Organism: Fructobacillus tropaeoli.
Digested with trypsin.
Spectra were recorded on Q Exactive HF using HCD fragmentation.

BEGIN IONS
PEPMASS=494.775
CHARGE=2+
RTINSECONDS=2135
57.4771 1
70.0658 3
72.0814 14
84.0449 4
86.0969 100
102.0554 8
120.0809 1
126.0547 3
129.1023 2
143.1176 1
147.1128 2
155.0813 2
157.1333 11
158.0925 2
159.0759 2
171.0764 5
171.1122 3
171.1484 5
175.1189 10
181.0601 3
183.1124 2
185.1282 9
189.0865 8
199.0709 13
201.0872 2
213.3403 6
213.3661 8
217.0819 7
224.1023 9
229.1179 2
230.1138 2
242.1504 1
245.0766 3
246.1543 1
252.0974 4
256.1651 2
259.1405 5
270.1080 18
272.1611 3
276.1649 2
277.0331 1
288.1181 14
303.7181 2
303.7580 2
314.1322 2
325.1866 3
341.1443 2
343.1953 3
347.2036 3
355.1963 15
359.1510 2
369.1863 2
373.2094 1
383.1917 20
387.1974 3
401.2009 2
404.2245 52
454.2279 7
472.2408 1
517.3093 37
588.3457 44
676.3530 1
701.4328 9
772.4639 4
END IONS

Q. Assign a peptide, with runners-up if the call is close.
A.
1. ESALAIGATR (prob. 99%)

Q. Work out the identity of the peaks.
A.
immonium E-H2O: 84.04
immonium L/I: 86.10
a1: 102.06
internal-IG-CO: 143.12
internal-AL-CO: 157.13
y1-NH3: 158.09
internal-SA: 159.08
internal-IG: 171.11
y1: 175.12
internal-AL: 185.13
a2: 189.09
b2-H2O: 199.07
b2: 217.08
internal-GAT: 230.11
internal-AIG: 242.15
internal-ALA: 256.17
y2-NH3: 259.14
b3-H2O: 270.11
internal-SAL: 272.16
y2: 276.16
b3: 288.12
internal-SALA: 343.20
y3: 347.20
a4: 373.21
b4-H2O: 383.19
y4-NH3: 387.20
b4: 401.20
y4: 404.22
b5-H2O: 454.23
b5: 472.24
y5: 517.31
y6: 588.35
y7: 701.43
y8: 772.46

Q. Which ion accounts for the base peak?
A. The ion immonium L/I accounts for m/z 86.0969: the immonium ion of leucine or isoleucine.

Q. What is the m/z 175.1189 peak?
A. mz=175.1189; ion=y1; description=the last residue (R), charge 1+

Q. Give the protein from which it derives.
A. Phosphate transport system permease protein (FTRO_0013630, A0A3F3GZA2), residues 194 to 203.